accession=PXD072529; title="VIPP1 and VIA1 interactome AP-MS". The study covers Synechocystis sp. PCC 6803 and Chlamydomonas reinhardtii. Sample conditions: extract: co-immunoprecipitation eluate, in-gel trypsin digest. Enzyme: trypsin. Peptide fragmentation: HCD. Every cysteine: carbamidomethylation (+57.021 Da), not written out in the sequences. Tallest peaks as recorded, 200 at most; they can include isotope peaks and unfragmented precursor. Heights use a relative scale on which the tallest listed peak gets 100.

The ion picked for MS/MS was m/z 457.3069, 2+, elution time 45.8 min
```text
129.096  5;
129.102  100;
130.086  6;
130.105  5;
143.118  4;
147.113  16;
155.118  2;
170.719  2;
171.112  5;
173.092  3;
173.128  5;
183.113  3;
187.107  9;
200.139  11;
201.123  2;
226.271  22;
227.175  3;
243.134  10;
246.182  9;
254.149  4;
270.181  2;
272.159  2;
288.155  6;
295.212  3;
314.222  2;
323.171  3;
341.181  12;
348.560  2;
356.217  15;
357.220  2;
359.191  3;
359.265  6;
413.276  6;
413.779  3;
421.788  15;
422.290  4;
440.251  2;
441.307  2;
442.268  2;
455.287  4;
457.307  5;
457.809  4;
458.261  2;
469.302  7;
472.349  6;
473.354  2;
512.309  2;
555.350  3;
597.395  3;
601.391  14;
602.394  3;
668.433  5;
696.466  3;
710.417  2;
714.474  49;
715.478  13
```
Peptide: AKLELLVK 99%
Mods: none | Chemical formula: C43H80N10O11 | Precursor error: -1.7 ppm | Protein match: Uncharacterized protein (CHLRE_09g393200v5, A0A2K3DDD4) | Protein positions: 335-342 | Species: Chlamydomonas reinhardtii | Neutral mass: 912.599 Da
Ion assignments:
ion	m/z
y1 +K	147.113
y2 +V	246.182
y3 +L	359.265
y4 +L	472.349
y5 +E	601.391
y6 +L	714.474
y7^2 +K	421.788
b2 +AK	200.139
b4 +LE	442.268
b5 +L	555.350
b6 +L	668.433
y1-18	129.102
y1-17	130.086
y6-18	696.466
y7-17^2	413.276
b2-17	183.113
b3-18	295.212
precursor^2	457.307
int LEL	356.217
int ELLV	455.287
int LELL	469.302
y1-18 iso1	130.105
int LEL iso1	357.220
y7-17^2 iso1	413.779
y7^2 iso1	422.290
precursor^2 iso1	457.809
y4 iso1	473.354
y5 iso1	602.394
y6 iso1	715.478